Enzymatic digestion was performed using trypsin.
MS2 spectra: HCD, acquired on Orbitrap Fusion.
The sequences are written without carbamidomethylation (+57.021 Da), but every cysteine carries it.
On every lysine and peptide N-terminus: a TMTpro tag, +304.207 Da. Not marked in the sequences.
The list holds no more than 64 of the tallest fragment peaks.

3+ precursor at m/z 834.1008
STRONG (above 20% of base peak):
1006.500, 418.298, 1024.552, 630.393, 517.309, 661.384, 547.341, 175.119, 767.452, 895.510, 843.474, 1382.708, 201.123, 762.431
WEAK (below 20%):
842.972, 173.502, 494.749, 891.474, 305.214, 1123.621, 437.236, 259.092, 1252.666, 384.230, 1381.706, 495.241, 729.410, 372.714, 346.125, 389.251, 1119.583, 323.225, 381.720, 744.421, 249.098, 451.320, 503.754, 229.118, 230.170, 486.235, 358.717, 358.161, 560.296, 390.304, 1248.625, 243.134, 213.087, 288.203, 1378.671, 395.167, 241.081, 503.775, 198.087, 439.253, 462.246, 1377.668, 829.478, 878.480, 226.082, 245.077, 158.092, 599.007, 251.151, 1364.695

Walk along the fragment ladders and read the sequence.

Precursor m/z 834.1008, charge 3+, neutral mass 2499.281 Da.

Stepping through the y ions from the C-terminus, beginning from water plus a proton (19.018):
y1 175.119: +156.101 = R
y2 288.203: +113.084 = L/I
y3 389.251: +101.048 = T
y4 517.309: +128.058 = Q
y5 630.393: +113.084 = L/I
y6 767.452: +137.059 = H
y7 895.510: +128.058 = Q
y8 1024.552: +129.042 = E
y9 1123.621: +99.069 = V
y10 1252.666: +129.045 = E
y11 1381.706: +129.040 = E
The last y ion falls 1118.58 short of MH+, which corresponds to an unassigned stretch

The b-ion series, read from the N-terminus, with a start of 1.007 (one proton):
b1 418.298: +417.291 = L/I with the terminal +304.21
b2 547.341: +129.043 = E
b3 661.384: +114.043 = N
b4 762.431: +101.047 = T
b5 891.474: +129.043 = E
b6 1006.500: +115.026 = D
b7 1119.583: +113.083 = L/I
b8 1248.625: +129.042 = E
b9 1377.668: +129.043 = E

LENTEDIEEVEQHIQTIR is the matched peptide, and its calculated mass is 2499.278 Da. The mass differences alone cannot distinguish L from I.

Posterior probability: 0.99
Ions assigned: 158.092 y1-NH3; 175.119 y1; 201.123 internal DI-CO; 229.118 internal DI; 241.081 internal EE-H2O; 243.134 internal IE; 245.077 internal ED; 251.151 internal HI; 259.092 internal EE; 288.203 y2; 305.214 cleaved tag; 346.125 internal TED; 358.161 internal EDI; 384.230 y6++; 389.251 y3; 390.304 a1; 395.167 internal EQH; 418.298 b1; 439.253 y7-H2O++; 503.775 y8-H2O++; 517.309 y4; 547.341 b2; 630.393 y5; 661.384 b3; 744.421 b4-H2O; 762.431 b4; 767.452 y6; 878.480 y7-NH3; 891.474 b5; 895.510 y7; 1006.500 b6; 1024.552 y8; 1119.583 b7; 1123.621 y9; 1248.625 b8; 1252.666 y10; 1377.668 b9; 1378.671 b9 13C; 1381.706 y11; 1382.708 y11 13C